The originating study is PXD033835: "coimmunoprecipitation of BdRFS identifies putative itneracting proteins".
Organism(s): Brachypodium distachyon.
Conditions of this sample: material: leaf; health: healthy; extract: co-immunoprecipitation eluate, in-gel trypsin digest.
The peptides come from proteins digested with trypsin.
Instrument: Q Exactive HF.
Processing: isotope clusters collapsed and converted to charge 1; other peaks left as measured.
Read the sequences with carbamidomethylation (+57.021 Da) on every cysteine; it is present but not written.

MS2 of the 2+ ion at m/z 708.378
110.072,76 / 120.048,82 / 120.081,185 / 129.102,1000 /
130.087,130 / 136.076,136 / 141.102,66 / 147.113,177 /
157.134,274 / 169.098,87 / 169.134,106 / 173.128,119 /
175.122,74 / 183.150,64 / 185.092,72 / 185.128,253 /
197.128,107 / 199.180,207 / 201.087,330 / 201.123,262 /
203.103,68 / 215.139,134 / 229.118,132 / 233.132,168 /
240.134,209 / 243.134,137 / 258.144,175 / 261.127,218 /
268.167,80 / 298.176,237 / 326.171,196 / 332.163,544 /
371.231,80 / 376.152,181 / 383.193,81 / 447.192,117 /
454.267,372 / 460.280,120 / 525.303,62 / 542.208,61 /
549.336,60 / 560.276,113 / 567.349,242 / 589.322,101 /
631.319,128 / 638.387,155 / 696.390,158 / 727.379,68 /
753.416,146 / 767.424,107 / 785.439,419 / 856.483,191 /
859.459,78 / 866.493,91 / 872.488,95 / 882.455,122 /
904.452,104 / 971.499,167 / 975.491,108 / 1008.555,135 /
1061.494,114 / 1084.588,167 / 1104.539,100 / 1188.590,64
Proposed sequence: ALM(ox)LDAPVEKIEA
Reliability: 99%
Other candidates: none
PTMs: oxidation on M3; Molecular formula: C62H106N14O21S; Matched intensity: 39%; Bond coverage: 8 of 12; Source protein: S5 DRBM domain-containing protein (LOC100822310, I1GLW2); Taxon: Brachypodium distachyon
Fragment assignments:
460.280,y4
589.322,y5
785.439,y7
856.483,y8
971.499,y9
185.128,b2
332.163,b3
560.276,b5
631.319,b6
1084.588,b10
201.087,y2-18
767.424,y7-18
268.167,b3-64
157.134,a2
326.171,internal PVE
371.231,internal EKI
383.193,internal DAPV
447.192,internal M(ox)LDA
454.267,internal PVEK
567.349,internal PVEKI